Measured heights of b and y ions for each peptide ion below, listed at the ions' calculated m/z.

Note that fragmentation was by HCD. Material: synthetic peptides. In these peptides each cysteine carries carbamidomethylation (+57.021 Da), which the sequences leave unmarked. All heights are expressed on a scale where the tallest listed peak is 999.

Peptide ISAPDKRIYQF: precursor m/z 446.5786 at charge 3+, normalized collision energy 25
166.086	78	y(1)
201.123	51	b(2)
272.160	4	b(3)
294.145	10	y(2)
427.748	55	y(6)^2
457.208	4	y(3)
484.240	6	b(5)
485.261	5	y(7)^2
522.795	8	b(9)^2
533.788	322	y(8)^2
569.306	303	y(9)^2
586.825	44	b(10)^2
612.822	999	y(10)^2
726.393	12	y(5)
768.436	5	b(7)
854.488	20	y(6)
969.515	12	y(7)
1066.568	29	y(8)

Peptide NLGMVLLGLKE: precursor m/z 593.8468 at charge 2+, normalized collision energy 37
148.060	43	y(1)
228.134	999	b(2)
276.155	777	y(2)
285.156	571	b(3)
389.239	132	y(3)
416.196	70	b(4)
446.261	519	y(4)
515.265	15	b(5)
559.345	403	y(5)
628.349	14	b(6)
672.429	334	y(6)
771.497	229	y(7)
902.538	94	y(8)
959.559	600	y(9)
1072.643	13	y(10)

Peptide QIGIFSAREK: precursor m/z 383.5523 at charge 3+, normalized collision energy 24
147.113	53	y(1)
242.150	23	b(2)
252.150	18	y(4)^2
295.666	153	y(5)^2
369.201	952	y(6)^2
412.255	9	b(4)
425.743	62	y(7)^2
432.257	43	y(3)
437.251	6	b(8)^2
454.253	999	y(8)^2
501.772	103	b(9)^2
503.294	187	y(4)
510.795	72	y(9)^2
590.326	525	y(5)
737.394	483	y(6)
850.478	5	y(7)
907.500	10	y(8)

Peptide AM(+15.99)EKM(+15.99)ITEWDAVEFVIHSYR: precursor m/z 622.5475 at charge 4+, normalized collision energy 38
175.119	326	y(1)
219.080	155	b(2)
281.640	182	y(4)^2
338.182	305	y(2)
348.122	136	b(3)
387.716	48	y(6)^2
419.196	38	b(7)^2
425.214	541	y(3)
461.251	202	y(7)^2
476.217	164	b(4)
525.772	102	y(8)^2
562.273	999	y(4)
575.306	117	y(9)^2
610.825	92	y(10)^2
668.338	51	y(11)^2
675.357	985	y(5)
736.337	132	b(6)
774.426	600	y(6)
921.494	687	y(7)
966.427	140	b(8)
1050.537	768	y(8)
1149.605	140	y(9)
1220.642	87	y(10)
1335.669	90	y(11)

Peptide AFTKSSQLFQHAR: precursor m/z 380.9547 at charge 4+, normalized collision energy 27
175.119	523	y(1)
219.113	246	b(2)
246.156	309	y(2)
329.675	130	y(5)^2
383.215	780	y(3)
386.217	164	y(6)^2
401.219	161	y(10)^3
434.902	665	y(11)^3
483.925	177	y(12)^3
493.762	182	y(8)^2
511.274	896	y(4)
537.278	999	y(9)^2
601.325	350	y(10)^2
651.849	188	y(11)^2
658.342	997	y(5)
771.426	376	y(6)
899.485	63	y(7)
1073.549	64	y(9)